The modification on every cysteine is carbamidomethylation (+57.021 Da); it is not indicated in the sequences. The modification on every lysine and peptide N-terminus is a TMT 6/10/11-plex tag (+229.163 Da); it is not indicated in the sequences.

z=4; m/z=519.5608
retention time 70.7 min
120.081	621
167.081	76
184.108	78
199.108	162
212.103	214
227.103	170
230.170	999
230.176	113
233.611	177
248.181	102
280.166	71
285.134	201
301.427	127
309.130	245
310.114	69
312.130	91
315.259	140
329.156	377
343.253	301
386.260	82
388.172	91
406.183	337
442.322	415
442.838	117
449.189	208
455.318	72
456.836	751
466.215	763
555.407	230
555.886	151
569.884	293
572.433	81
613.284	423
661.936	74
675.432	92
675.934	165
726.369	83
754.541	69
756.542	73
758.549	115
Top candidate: IVIKPEPNLFHD(-h2o)GR 85%
Formula: C91[13C]8H157N23[15N]2O23; Error: +2.3 ppm; Intensity explained: 76%; Observed mass: 2074.214 Da; Order not fixed by the main ion series: P5-E6, P7-N8, D12-R14
Fragment assignments: 329.16 is y3, 466.22 is y4, 233.61 is y4(2+), 613.28 is y5, 726.37 is y6, 343.25 is b1, 442.32 is b2, 555.41 is b3, 456.84 is b4(2+), 569.88 is b6(2+), 675.43 is b8(2+), 312.13 is y3-NH3, 449.19 is y4-NH3, 315.26 is a1, 184.11 is internal PN-CO, 199.11 is internal PE-CO, 212.10 is internal PN, 227.10 is internal PE, 285.13 is internal FH, 455.32 is internal KP, 120.08 is immonium F, 230.17 is whole tag

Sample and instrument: Source species: Mus musculus. Sample details: run type: fraction series; material: hippocampus; time: 12 months of age; extract: RIPA-insoluble fraction (8 M urea, 2% SDS); tmt mix: wild type and N40K transgenic; fraction: 30. Proteins were cut into peptides with trypsin. Fragmentation: HCD; instrument: Q Exactive HF.